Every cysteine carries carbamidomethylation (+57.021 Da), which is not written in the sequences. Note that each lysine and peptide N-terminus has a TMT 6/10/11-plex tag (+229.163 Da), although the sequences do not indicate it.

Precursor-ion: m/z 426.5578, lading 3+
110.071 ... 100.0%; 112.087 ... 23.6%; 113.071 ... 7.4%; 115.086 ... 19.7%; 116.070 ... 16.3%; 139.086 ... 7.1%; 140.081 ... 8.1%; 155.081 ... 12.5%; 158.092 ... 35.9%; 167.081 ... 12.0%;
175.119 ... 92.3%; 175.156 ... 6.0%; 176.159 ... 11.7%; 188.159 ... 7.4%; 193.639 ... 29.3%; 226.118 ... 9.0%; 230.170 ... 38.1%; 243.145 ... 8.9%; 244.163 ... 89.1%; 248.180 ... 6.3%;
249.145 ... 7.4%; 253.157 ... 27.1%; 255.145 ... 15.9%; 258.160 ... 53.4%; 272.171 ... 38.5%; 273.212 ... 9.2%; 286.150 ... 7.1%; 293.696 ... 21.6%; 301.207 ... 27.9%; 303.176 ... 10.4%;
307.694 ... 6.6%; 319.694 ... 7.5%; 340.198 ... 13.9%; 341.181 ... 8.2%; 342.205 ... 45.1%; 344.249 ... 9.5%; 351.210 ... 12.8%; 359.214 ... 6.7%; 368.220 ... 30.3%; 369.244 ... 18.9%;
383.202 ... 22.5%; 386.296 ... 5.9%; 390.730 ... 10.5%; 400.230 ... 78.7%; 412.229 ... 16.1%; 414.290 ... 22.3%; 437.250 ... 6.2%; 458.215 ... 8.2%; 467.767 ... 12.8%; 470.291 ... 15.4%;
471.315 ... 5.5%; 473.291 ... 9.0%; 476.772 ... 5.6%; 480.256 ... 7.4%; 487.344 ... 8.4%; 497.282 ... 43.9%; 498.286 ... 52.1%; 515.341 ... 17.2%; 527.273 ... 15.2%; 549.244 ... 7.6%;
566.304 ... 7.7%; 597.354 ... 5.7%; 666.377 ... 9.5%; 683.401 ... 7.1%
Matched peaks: 175.119 [y1], 303.176 [y3], 400.230 [y4], 497.282 [y5], 249.145 [y5++], 193.639 [b1++], 258.160 [b2++], 307.694 [b3++], 158.092 [y1-NH3], 286.150 [y3-NH3], 383.202 [y4-NH3], 480.256 [y5-NH3], 566.304 [y6-H3PO4], 498.286 [b2-NH3], 597.354 [b3-NH3], 683.401 [b4-H3PO4], 342.205 [b4-H3PO4++], 390.730 [b5-H3PO4++], 467.767 [b7-H3PO4++], 155.081 [int. PG], 226.118 [int. PGA], 112.087 [imm. R-NH3], 230.170 [whole tag]
ID: REVS(+79.97)PPGAR [0.99]
Chemical formula: C48[13C]4H90N16[15N]O18P
Calculated monoisotopic mass: 1276.6492 Da
Error: +1.9 ppm
Bond coverage: 7 of 8
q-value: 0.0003
From protein: Biorientation of chromosomes in cell division protein 1-like 1 (BOD1L1, Q8NFC6)
Species: Homo sapiens
Observed mass: 1276.652 Da

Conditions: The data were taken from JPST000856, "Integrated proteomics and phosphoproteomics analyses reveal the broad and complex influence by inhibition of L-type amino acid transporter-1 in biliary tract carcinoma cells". Species of origin: Homo sapiens. Experimental condition: strain: KKU-100; material: biliary tract cancer cells; extract: IMAC phosphopeptide enrichment. Proteins were digested with trypsin. The mass spectrometer used for acquisition was Q Exactive.